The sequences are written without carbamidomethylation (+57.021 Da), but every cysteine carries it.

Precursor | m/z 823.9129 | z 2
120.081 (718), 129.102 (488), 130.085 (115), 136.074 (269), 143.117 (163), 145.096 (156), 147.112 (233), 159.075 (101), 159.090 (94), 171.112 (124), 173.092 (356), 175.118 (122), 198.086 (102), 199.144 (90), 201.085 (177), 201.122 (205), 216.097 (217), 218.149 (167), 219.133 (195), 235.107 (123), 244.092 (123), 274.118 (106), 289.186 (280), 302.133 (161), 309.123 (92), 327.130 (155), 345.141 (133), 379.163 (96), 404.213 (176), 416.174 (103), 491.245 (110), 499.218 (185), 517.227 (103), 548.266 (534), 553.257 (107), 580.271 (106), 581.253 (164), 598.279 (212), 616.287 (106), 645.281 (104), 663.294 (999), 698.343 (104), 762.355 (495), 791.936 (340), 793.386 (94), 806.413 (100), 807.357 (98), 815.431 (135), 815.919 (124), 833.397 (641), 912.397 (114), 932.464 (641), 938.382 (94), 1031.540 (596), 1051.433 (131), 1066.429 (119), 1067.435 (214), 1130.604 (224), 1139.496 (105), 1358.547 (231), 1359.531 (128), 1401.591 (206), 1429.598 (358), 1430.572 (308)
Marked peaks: y1 +K = 147.112 | y2 +A = 218.149 | y3 +A = 289.186 | y4 +D = 404.213 | y5 +S = 491.245 | y6 +G = 548.266 | y7 +D = 663.294 | y8 +V = 762.355 | y9 +A = 833.397 | y10 +V = 932.464 | y11 +V = 1031.540 | y12 +V = 1130.604 | b2 +TA = 173.092 | b3 +E = 302.133 | b4 +N = 416.174 | b5 +T = 517.227 | b6 +V = 616.287 | y1-H2O = 129.102 | y1-NH3 = 130.085 | y2-NH3 = 201.122 | y7-H2O = 645.281 | b5-H2O = 499.218 | b6-H2O = 598.279 | a2 = 145.096 | internal VA-CO = 143.117 | internal VA = 171.112 | internal NT-H2O = 198.086 | internal VV = 199.144 | internal AE = 201.085 | internal NT = 216.097 | internal EN = 244.092 | internal ENT-H2O = 327.130 | internal ENT = 345.141
Best hit: TAENTVVVAVDGSDAAK
Estimated confidence: 99%
Modifications: none | Calculated mass: 1645.8159 Da | Mass error: -2.8 ppm | Matched intensity: 62% | Bonds covered: 15 of 16 | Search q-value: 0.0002

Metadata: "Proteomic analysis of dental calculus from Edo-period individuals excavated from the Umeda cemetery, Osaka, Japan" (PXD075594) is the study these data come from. Recorded for this sample: organism: Homo sapiens; material: dental calculus (archaeological). Proteins were digested with trypsin. Instrument and fragmentation method: Q Exactive Plus, HCD.